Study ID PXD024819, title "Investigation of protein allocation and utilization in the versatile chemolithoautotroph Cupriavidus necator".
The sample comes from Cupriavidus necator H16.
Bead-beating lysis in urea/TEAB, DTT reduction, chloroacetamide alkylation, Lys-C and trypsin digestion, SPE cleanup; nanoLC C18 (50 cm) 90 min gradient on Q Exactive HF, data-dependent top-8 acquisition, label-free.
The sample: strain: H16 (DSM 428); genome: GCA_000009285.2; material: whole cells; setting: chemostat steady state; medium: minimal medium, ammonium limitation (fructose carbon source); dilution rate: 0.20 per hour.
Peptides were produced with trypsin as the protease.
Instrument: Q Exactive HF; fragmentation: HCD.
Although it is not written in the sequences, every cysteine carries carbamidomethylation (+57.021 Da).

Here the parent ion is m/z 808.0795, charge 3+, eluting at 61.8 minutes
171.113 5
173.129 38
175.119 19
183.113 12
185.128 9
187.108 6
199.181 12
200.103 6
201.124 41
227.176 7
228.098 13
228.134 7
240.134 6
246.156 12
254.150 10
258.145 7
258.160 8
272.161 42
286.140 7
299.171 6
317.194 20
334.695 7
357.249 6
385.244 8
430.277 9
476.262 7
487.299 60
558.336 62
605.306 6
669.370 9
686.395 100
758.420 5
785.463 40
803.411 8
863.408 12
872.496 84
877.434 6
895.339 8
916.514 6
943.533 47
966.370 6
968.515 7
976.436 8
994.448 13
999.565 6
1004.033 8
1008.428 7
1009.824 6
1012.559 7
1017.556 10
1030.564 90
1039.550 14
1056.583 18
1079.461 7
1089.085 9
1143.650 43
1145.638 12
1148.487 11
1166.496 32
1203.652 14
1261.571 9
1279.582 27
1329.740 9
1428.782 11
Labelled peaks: 175.119 is y(1) +R; 246.156 is y(2) +A; 317.194 is y(3) +A; 430.277 is y(4) +L; 487.299 is y(5) +G; 558.336 is y(6) +A; 686.395 is y(7) +Q; 785.463 is y(8) +V; 872.496 is y(9) +S; 943.533 is y(10) +A; 1030.564 is y(11) +S; 1143.650 is y(12) +L; 1428.782 is y(15) +N[Deamidated]GI; 201.124 is b(2) +TV; 272.161 is b(3) +A; 385.244 is b(4) +L; 863.408 is b(9); 994.448 is b(10) +M; 1166.496 is b(12) +N[Deamidated]G; 1279.582 is b(13) +I; 669.370 is y(7)-17; 1012.559 is y(11)-18; 183.113 is b(2)-18; 254.150 is b(3)-18; 976.436 is b(10)-18; 1148.487 is b(12)-18; 1261.571 is b(13)-18; 173.129 is a(2); 357.249 is a(4); 171.113 is int. VA; 185.128 is int. AL; 187.108 is int. SV; 199.181 is int. IL-28; 200.103 is int. QA; 227.176 is int. IL; 228.134 is int. VQ; 240.134 is int. ASV-18; 258.145 is int. ASV; 286.140 is int. N[Deamidated]GI; 299.171 is int. VQA
Leading candidate: TVALGGGCFMN[Deamidated]GILSASVQAGLAAR
Assignment confidence: high, 95%
Other candidates: none found
Modified residues: deamidation on N11
Molecular formula: C103H172N30O33S2
Precursor error: +0.9 ppm
Bonds covered: 18 of 24
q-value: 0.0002
From protein: Carbamoyltransferase HypF homolog (hypF1, P45805)
Residues: 323-347
Taxon: Cupriavidus necator
Precursor neutral mass: 2421.217 Da
Order not fixed by the main ion series: T1-V2, G5-F9, N11-G12